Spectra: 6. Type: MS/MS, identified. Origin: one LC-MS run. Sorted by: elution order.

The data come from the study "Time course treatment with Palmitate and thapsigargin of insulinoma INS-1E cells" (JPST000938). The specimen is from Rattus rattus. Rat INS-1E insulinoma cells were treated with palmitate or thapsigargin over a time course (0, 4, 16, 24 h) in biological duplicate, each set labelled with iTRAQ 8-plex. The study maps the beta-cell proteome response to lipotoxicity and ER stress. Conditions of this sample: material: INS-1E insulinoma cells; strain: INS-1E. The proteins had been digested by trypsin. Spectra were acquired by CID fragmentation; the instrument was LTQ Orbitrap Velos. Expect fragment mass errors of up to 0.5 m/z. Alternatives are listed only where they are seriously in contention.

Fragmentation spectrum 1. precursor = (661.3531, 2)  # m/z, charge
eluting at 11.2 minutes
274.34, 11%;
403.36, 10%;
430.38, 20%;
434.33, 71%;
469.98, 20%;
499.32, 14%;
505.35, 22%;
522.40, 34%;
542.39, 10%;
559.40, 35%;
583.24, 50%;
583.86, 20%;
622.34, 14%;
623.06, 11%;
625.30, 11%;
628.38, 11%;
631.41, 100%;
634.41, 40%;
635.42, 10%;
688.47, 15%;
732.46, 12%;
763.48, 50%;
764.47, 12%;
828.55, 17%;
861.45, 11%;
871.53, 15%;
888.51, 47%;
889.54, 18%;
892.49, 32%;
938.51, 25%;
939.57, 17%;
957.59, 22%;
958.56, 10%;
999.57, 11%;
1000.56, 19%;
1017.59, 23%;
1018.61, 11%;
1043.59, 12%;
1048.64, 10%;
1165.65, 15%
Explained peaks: 274.34: y2 +VR, 430.38: y3 +R, 559.40: y4 +E, 688.47: y5 +E, 888.51: y7 +AE, 434.33: b1 +(+304.21)-E, 505.35: b2 +A, 634.41: b3 +E, 763.48: b4 +E, 892.49: b5 +E, 1048.64: b6 +R, 542.39: y4-NH3, 871.53: y7-NH3, 635.42: b3 13C, 764.47: b4 13C, 889.54: y7 13C
Hits:
* (+304.21)-EAEEERVR	secure
Formula: C47[13C]7H92N17[15N]O20
Mass error: -1.8 ppm
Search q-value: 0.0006

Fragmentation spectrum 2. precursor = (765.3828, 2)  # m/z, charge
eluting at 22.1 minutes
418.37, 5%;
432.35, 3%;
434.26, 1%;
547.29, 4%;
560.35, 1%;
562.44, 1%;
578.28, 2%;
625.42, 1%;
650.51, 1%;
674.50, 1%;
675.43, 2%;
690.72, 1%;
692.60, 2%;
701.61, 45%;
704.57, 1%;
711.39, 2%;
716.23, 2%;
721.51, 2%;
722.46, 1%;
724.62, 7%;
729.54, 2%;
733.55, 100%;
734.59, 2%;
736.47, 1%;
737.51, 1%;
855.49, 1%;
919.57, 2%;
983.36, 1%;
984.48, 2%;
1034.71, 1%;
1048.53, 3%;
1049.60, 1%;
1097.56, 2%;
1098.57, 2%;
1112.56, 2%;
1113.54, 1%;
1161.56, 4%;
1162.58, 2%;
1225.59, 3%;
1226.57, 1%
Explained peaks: 432.35: y4, 418.37: b1 +(+304.21)-L, 547.29: b2 +E, 675.43: b3 +Q, 1098.57: b6 +M(+15.99)M(+15.99)E
Hits:
* (+304.21)-LEQM(+15.99)M(+15.99)EASVR	probable
Formula: C55[13C]7H108N17[15N]O22S2
Mass error: -1.4 ppm
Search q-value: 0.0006

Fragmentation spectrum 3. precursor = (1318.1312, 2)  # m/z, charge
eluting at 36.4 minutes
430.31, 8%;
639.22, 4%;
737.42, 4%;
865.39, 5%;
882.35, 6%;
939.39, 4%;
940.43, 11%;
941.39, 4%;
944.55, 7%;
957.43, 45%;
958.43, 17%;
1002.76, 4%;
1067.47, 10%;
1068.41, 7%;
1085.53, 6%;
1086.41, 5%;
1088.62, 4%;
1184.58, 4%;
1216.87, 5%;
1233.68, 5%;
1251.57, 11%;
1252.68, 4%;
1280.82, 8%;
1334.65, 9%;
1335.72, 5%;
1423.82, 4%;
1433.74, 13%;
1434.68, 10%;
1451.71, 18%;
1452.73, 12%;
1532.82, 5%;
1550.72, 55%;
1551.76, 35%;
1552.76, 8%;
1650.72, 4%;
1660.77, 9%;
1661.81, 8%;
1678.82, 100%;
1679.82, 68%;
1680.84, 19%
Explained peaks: 430.31: y4, 957.43: y9, 1085.53: y10 +Q, 1184.58: y11 +V, 944.55: b6, 1088.62: b8 +GS, 1251.57: b9 +Y, 1451.71: b11 +TV, 1550.72: b12 +V, 1678.82: b13 +Q, 1280.82: b21++, 939.39: y9-H2O, 940.43: y9-NH3, 1067.47: y10-H2O, 1233.68: b9-H2O, 1334.65: b10-H2O, 1433.74: b11-H2O, 1532.82: b12-H2O, 1660.77: b13-H2O, 1423.82: a11, 941.39: y9-NH3 13C, 958.43: y9 13C, 1086.41: y10 13C, 1252.68: b9 13C, 1452.73: b11 13C, 1551.76: b12 13C, 1679.82: b13 13C
Hits:
* (+304.21)-QLSSSHGSYTVVQPNDNSPEQG	secure
Formula: C103[13C]7H171N32[15N]O42
Mass error: +0.5 ppm
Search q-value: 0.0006

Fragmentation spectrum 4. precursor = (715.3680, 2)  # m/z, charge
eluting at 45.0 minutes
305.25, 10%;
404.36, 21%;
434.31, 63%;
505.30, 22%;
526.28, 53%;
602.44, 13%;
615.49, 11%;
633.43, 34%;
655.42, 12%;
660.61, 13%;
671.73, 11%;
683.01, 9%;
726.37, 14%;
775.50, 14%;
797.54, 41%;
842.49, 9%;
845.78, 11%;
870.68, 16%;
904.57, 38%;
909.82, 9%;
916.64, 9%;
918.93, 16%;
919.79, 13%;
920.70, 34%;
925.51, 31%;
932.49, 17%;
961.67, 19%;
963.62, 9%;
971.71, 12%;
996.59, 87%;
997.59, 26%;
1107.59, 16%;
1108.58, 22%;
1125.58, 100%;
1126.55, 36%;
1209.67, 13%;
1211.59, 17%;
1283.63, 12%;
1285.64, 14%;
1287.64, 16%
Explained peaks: 526.28: y4, 655.42: y5 +E, 726.37: y6 +A, 797.54: y7 +A, 925.51: y8 +Q, 996.59: y9 +A, 434.31: b1 +(+304.21)-E, 505.30: b2 +A, 633.43: b3 +Q, 775.50: b5 +AA, 904.57: b6 +E, 961.67: b7 +G, 1108.58: b8 +F, 305.25: y2-NH3, 615.49: b3-H2O, 997.59: y9 13C
Hits:
* (+304.21)-EAQAAEGFFR	secure
Formula: C57[13C]7H96N17[15N]O19
Mass error: -6.3 ppm
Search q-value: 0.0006

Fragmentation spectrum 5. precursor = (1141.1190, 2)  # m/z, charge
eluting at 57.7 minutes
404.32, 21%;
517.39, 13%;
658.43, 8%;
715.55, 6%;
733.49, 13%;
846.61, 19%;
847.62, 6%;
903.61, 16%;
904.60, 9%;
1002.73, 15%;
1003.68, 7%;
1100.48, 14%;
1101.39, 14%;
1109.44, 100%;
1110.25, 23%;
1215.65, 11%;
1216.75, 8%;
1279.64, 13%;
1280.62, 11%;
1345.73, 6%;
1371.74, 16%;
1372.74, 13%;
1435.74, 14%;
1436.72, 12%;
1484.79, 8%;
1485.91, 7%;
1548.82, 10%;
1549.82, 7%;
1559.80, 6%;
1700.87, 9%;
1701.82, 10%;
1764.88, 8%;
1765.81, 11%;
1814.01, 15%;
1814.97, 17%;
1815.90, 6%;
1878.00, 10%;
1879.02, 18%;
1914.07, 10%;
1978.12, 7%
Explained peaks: 1279.64: y11, 1435.74: y13 +GV, 1548.82: y14 +L, 1764.88: y16 +SE, 1878.00: y17 +L, 404.32: b1 +(+304.21)-V, 517.39: b2 +L, 733.49: b4 +SE, 846.61: b5 +L, 903.61: b6 +G, 1002.73: b7 +V, 1345.73: b10 +NTQ, 1559.80: b12 +TL, 715.55: b4-H2O, 847.62: b5 13C, 904.60: b6 13C, 1003.68: b7 13C, 1280.62: y11 13C, 1436.72: y13 13C, 1549.82: y14 13C
Hits:
* (+304.21)-VLSELGVNTQTLSAM(+15.99)EIR	probable
Formula: C90[13C]7H169N26[15N]O33S
Mass error: -3.0 ppm
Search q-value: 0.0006

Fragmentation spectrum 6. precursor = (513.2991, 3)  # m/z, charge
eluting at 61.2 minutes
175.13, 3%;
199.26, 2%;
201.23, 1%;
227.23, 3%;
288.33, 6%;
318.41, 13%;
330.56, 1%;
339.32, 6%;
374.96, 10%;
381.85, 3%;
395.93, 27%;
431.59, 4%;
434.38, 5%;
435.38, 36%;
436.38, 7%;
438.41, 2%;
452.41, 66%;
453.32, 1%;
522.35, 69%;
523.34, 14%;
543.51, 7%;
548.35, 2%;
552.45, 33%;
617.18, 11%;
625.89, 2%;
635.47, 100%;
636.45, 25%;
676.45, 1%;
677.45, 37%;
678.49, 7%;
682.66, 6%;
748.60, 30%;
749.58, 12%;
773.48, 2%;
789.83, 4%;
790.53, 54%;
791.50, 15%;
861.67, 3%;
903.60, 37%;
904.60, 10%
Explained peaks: 175.13: y1 +R, 288.33: y2 +L, 435.38: y3 +F, 522.35: y4 +S, 635.47: y5 +I, 318.41: y5++, 748.60: y6 +I, 374.96: y6++, 861.67: y7 +L, 431.59: y7++, 434.38: b1 +(+304.21)-E, 548.35: b2 +N, 677.45: b3 +E, 339.32: b3++, 790.53: b4 +L, 395.93: b4++, 903.60: b5 +I, 452.41: b5++, 552.45: b7++ +IS, 682.66: b9++ +FL, 543.51: b7-H2O++, 617.18: b8-H2O++, 436.38: y3 13C, 523.34: y4 13C, 636.45: y5 13C, 678.49: b3 13C, 749.58: y6 13C, 791.50: b4 13C, 904.60: b5 13C
Hits:
* (+304.21)-ENELIISFLR	secure
Formula: C63[13C]7H116N17[15N]O20
Mass error: -4.1 ppm
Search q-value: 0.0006